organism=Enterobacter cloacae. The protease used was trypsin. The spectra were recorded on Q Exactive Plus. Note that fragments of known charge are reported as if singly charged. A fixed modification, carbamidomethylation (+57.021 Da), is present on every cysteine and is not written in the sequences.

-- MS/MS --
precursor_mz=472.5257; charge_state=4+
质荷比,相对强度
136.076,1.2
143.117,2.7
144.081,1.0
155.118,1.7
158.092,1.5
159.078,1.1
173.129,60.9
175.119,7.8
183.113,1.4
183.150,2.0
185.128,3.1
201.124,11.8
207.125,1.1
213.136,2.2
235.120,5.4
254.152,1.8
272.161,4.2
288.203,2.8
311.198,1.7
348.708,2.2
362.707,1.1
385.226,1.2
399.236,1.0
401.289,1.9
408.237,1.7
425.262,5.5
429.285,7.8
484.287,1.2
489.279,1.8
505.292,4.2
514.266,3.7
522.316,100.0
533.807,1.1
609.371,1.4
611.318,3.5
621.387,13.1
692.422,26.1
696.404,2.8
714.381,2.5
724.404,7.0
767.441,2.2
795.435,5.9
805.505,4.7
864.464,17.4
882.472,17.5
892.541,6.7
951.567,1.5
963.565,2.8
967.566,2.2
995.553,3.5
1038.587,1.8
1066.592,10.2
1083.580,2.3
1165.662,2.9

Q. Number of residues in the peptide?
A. The peptide has 17 residues.

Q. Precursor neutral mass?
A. Neutral mass: 1886.074 Da; formula: (m/z − 1.00728) × 4.

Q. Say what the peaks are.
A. y1-NH3 (158.09); internal AS (159.08); a2 (173.13); y1 (175.12); b2-H2O (183.11); internal LA (185.13); b2 (201.12); internal PH-CO (207.13); y3++ (213.14); internal PH (235.12); internal LAS-H2O (254.15); internal LAS (272.16); y2 (288.20); y5++ (311.20); internal DLR (385.23); internal LRE (399.24); y3-NH3 (408.24); y3 (425.26); internal VDLR (484.29); b9-H2O++ (489.28); y4-NH3 (505.29); internal DLRE (514.27); y4 (522.32); y5 (621.39); y6 (692.42); b6 (714.38); y7 (805.51); y8 (892.54); y9 (963.57); a9 (967.57); b9 (995.55)

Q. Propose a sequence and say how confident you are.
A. TVDLREPLASLAVPHLR (99%)

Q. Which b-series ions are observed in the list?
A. b2, b6 and b9.

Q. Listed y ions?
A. y1, y2, y3, y4, y5, y6, y7, y8 and y9.

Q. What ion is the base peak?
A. m/z 522.316: y4, the last 4 residues (PHLR), charge 1+.